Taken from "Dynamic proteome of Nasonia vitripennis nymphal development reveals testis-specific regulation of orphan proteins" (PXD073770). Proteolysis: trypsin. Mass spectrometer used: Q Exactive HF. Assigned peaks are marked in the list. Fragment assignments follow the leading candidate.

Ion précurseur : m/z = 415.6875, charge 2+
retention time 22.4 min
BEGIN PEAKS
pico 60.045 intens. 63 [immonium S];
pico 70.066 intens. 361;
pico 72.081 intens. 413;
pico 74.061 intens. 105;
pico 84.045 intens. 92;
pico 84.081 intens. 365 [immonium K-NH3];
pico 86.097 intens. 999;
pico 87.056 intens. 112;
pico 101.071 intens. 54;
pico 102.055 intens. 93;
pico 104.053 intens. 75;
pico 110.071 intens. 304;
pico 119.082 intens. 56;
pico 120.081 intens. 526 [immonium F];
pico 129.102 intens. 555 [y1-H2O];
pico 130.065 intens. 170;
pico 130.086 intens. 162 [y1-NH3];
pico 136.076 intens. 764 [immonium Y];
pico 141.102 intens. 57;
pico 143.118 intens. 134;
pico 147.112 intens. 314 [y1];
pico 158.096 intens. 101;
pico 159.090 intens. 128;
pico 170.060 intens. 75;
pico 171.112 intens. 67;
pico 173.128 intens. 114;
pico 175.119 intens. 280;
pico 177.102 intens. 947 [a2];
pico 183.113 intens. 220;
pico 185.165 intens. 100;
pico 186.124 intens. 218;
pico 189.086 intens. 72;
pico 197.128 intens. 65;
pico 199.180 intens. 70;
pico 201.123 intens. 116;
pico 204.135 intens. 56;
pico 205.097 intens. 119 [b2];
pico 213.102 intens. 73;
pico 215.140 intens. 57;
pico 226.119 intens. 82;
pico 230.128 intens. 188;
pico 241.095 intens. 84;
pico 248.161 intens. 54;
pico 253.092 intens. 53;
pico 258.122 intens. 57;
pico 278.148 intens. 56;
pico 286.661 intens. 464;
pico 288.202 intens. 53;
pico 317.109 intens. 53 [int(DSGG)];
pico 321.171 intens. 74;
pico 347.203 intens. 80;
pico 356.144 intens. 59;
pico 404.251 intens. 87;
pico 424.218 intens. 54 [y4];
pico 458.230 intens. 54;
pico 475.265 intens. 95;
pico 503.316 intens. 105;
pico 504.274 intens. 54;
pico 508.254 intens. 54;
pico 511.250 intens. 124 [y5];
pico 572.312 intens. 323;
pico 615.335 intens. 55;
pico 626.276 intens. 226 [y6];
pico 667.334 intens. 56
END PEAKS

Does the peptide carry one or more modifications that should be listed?
No, there is none to report.

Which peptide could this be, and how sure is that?
GFDSGGYK
Conf.: 98%

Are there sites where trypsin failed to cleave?
It has none.